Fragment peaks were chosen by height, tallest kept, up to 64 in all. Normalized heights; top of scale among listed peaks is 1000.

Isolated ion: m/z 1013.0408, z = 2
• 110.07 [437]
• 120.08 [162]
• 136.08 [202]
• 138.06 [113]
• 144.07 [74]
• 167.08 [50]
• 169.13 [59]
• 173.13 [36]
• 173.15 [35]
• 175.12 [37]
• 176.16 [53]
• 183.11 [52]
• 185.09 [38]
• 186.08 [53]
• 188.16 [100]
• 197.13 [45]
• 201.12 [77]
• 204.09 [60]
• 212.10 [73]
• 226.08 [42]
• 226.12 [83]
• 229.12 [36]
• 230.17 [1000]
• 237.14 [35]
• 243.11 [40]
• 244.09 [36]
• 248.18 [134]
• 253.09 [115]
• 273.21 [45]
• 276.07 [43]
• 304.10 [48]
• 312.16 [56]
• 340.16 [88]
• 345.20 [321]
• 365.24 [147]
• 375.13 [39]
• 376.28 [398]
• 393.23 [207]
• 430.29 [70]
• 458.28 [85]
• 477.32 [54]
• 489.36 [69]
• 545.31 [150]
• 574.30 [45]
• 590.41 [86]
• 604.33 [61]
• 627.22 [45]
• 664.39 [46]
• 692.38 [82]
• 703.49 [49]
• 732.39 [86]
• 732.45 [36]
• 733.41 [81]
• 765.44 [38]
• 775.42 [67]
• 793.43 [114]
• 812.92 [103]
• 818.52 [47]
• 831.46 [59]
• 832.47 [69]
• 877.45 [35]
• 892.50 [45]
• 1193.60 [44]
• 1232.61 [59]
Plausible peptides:
1. (tmt)-N(deam)ISFTVWDVGGQDK(tmt), 99%
Error: +2.5 ppm; Backbone bonds with an ion: 9 of 13; Neutral mass: 2024.067 Da; Residues whose order the peaks leave open: W7-D8, G10-D13
Fragment annotation: 120.08 = immonium F, 230.17 = tag ion, 243.11 = internal-GGQ, 345.20 = b1, 376.28 = y1, 430.29 = a2, 458.28 = b2, 545.31 = b3, 664.39 = a4, 692.38 = b4, 733.41 = y5, 765.44 = a5, 775.42 = b5-H2O, 793.43 = b5, 832.47 = y6, 892.50 = b6, 1193.60 = b8

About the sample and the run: Organism of origin: Mus musculus.